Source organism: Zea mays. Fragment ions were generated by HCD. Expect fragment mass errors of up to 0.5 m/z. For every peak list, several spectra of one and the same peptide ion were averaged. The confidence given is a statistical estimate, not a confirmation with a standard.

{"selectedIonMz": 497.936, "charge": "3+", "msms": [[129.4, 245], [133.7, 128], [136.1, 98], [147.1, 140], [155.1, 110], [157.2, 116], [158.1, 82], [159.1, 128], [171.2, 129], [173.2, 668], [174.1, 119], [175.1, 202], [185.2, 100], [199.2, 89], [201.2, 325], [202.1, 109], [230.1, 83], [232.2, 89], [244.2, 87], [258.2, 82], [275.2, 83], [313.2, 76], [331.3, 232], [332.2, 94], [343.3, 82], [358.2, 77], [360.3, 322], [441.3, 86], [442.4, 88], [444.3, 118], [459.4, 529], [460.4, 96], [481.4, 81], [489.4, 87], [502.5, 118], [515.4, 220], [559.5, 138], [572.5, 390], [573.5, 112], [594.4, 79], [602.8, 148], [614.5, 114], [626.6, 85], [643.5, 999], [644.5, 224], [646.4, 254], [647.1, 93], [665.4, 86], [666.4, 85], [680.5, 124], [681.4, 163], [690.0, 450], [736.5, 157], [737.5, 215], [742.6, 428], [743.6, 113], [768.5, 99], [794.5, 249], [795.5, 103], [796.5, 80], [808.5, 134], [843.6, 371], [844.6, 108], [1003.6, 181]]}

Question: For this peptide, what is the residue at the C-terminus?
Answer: That is lysine (K).

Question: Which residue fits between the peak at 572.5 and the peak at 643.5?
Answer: Taking the difference yields 71.0, in agreement with alanine (A), residue mass 71.0.

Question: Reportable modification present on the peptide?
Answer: The answer is yes: carbamidomethylation on C6.

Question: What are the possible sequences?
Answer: LSSSNC[Carbamidomethyl]TVAIVGRK
Estimated probability: 0.99
Alternatives: -

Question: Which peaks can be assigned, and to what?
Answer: 147.1: y1, 360.3: y3, 459.4: y4, 572.5: y5, 643.5: y6, 742.6: y7, 843.6: y8, 1003.6: y9, 502.5: y9++, 559.5: y10++, 602.8: y11++, 646.4: y12++, 690.0: y13++, 201.2: b2, 489.4: b5, 343.3: y3-NH3, 442.4: y4-NH3, 358.2: b4-NH3, 173.2: a2, 460.4: y4 isotope, 573.5: y5 isotope, 644.5: y6 isotope, 743.6: y7 isotope, 844.6: y8 isotope

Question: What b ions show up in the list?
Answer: b2 and b5.

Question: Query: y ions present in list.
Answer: y1, y3, y4, y5, y6, y7, y8, y9, y10, y11, y12 and y13.

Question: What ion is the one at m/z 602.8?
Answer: Ion y11++ is the peak at m/z 602.8: the last 11 residues (SNCTVAIVGRK), charge 2+.

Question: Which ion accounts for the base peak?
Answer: The m/z 643.5 peak is y6, meaning the last 6 residues (AIVGRK), charge 1+.